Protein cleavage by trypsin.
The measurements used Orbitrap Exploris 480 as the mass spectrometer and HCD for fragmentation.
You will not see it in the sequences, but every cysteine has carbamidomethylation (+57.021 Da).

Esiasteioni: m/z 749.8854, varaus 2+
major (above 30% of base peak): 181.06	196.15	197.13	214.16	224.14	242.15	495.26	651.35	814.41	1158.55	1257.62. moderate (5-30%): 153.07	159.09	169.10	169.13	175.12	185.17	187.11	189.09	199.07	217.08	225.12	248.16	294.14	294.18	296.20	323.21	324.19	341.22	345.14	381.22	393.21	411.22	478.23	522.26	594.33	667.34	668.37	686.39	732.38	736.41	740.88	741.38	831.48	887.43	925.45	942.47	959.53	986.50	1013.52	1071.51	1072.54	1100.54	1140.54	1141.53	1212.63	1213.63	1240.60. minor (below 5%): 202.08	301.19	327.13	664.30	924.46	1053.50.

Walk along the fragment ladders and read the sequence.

Precursor at m/z 749.8854 and 2+, hence neutral mass 1497.756 Da.

y-ion series, C-terminus onward, starting at 19.018 (water plus a proton):
y2 294.18: +275.16 = possibly F + K
y3 381.22: +87.04 = S
y4 495.26: +114.04 = N
y5 594.33: +99.07 = V
y6 651.35: +57.02 = G
y7 814.41: +163.06 = Y
y8 942.47: +128.06 = Q
y9 1071.51: +129.04 = E
y10 1158.55: +87.04 = S
y11 1257.62: +99.07 = V
From the last y ion to the whole peptide (MH+): 241.14 = possibly L/I + Q

b ions: N-terminus first, starting mass one proton (1.007):
b2 242.15: +241.14 = possibly L/I + Q
b3 341.22: +99.07 = V

Putting the steps together: <gap 241.14>VSEQYGVNS<gap 275.16>. This is not a full sequence.

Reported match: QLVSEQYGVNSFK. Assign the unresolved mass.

241.14 = QL (calculated 241.143)
275.16 = FK (calculated 275.163)
Its calculated mass is 1497.746 Da, and the precursor gives 1497.756.

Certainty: 90%
Peak identities:
169.10: int. VS-H2O
187.11: int. VS
189.09: int. SE-CO
199.07: int. SE-H2O
202.08: int. NS
214.16: a2
217.08: int. SE
224.14: b2-H2O
225.12: b2-NH3
242.15: b2
294.18: y2
323.21: b3-H2O
324.19: b3-NH3
327.13: int. SEQ-H2O
341.22: b3
345.14: int. SEQ
381.22: y3
411.22: b4-NH3
478.23: y4-NH3
495.26: y4
594.33: y5
651.35: y6
667.34: b6-H2O
740.88: precursor-H2O²⁺
741.38: precursor-H2O²⁺ iso1
814.41: y7
887.43: b8-H2O
924.46: y8-H2O
925.45: y8-NH3
942.47: y8
986.50: b9-H2O
1053.50: y9-H2O
1071.51: y9
1100.54: b10-H2O
1140.54: y10-H2O
1141.53: y10-NH3
1158.55: y10
1240.60: y11-NH3
1257.62: y11